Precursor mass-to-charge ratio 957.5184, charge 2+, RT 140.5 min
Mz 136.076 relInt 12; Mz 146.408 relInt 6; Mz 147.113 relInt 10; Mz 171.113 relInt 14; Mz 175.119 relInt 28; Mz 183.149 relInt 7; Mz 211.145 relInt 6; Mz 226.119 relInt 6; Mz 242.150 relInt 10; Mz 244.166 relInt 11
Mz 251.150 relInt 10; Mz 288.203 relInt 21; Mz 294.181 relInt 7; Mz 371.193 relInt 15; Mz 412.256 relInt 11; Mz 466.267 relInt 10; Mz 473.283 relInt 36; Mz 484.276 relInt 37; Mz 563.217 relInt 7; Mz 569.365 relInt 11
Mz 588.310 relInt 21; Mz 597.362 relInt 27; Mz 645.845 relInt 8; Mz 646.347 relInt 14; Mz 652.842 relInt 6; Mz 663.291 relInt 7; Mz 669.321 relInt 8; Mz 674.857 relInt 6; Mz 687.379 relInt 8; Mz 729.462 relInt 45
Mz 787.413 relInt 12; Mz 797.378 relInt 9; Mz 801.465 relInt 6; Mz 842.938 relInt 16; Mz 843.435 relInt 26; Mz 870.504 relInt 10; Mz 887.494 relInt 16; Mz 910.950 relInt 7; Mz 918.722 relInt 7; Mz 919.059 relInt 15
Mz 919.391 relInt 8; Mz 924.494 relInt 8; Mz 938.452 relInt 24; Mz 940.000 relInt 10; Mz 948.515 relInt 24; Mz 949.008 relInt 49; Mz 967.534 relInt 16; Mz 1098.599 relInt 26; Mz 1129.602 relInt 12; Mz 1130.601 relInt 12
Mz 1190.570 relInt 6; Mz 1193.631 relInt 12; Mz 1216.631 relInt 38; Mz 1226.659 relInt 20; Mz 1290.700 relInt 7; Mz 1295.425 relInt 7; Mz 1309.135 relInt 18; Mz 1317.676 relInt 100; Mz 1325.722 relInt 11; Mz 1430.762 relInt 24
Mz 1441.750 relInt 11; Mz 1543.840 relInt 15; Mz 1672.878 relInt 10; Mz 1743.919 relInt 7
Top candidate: (ac)-KAELITSNQSLVDNAIR - fairly confident
PTMs: acetylation on the N-terminus; Theoretical neutral mass: 1913.0218 Da; Mass error: +0.2 ppm; Share of listed intensity explained: 54%; Backbone bonds with an ion: 13 of 16; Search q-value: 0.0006
Labelled peaks:
Mz 136.076 relInt 12 label unknown; Mz 146.408 relInt 6 label unknown; Mz 147.113 relInt 10 label unknown; Mz 171.113 relInt 14 label b1; Mz 175.119 relInt 28 label y1; Mz 183.149 relInt 7 label unknown; Mz 211.145 relInt 6 label unknown; Mz 226.119 relInt 6 label unknown; Mz 242.150 relInt 10 label b2; Mz 244.166 relInt 11 label unknown
Mz 251.150 relInt 10 label unknown; Mz 288.203 relInt 21 label y2; Mz 294.181 relInt 7 label unknown; Mz 371.193 relInt 15 label b3; Mz 412.256 relInt 11 label unknown; Mz 466.267 relInt 10 label b4-H2O; Mz 473.283 relInt 36 label y4; Mz 484.276 relInt 37 label b4; Mz 563.217 relInt 7 label unknown; Mz 569.365 relInt 11 label a5
Mz 588.310 relInt 21 label y5; Mz 597.362 relInt 27 label b5; Mz 645.845 relInt 8 label unknown; Mz 646.347 relInt 14 label unknown; Mz 652.842 relInt 6 label unknown; Mz 663.291 relInt 7 label unknown; Mz 669.321 relInt 8 label unknown; Mz 674.857 relInt 6 label unknown; Mz 687.379 relInt 8 label y6; Mz 729.462 relInt 45 label unknown
Mz 787.413 relInt 12 label unknown; Mz 797.378 relInt 9 label unknown; Mz 801.465 relInt 6 label unknown; Mz 842.938 relInt 16 label unknown; Mz 843.435 relInt 26 label unknown; Mz 870.504 relInt 10 label unknown; Mz 887.494 relInt 16 label y8; Mz 910.950 relInt 7 label unknown; Mz 918.722 relInt 7 label unknown; Mz 919.059 relInt 15 label unknown
Mz 919.391 relInt 8 label unknown; Mz 924.494 relInt 8 label unknown; Mz 938.452 relInt 24 label unknown; Mz 940.000 relInt 10 label unknown; Mz 948.515 relInt 24 label prec-H2O^2; Mz 949.008 relInt 49 label prec-NH3^2; Mz 967.534 relInt 16 label unknown; Mz 1098.599 relInt 26 label unknown; Mz 1129.602 relInt 12 label y10; Mz 1130.601 relInt 12 label y10+i
Mz 1190.570 relInt 6 label unknown; Mz 1193.631 relInt 12 label unknown; Mz 1216.631 relInt 38 label y11; Mz 1226.659 relInt 20 label unknown; Mz 1290.700 relInt 7 label unknown; Mz 1295.425 relInt 7 label unknown; Mz 1309.135 relInt 18 label unknown; Mz 1317.676 relInt 100 label y12; Mz 1325.722 relInt 11 label unknown; Mz 1430.762 relInt 24 label y13
Mz 1441.750 relInt 11 label b13; Mz 1543.840 relInt 15 label y14; Mz 1672.878 relInt 10 label y15; Mz 1743.919 relInt 7 label y16

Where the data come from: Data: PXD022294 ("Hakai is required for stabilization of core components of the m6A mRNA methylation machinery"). Source species: Drosophila melanogaster. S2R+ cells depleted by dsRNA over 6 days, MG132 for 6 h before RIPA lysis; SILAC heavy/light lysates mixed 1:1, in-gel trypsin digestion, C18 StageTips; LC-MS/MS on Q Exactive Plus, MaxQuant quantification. Experimental condition: strain: S2R+; material: cells; genotype: control knockdown (lacZ dsRNA). Digested with trypsin. Run on Q Exactive Plus, fragmented with HCD.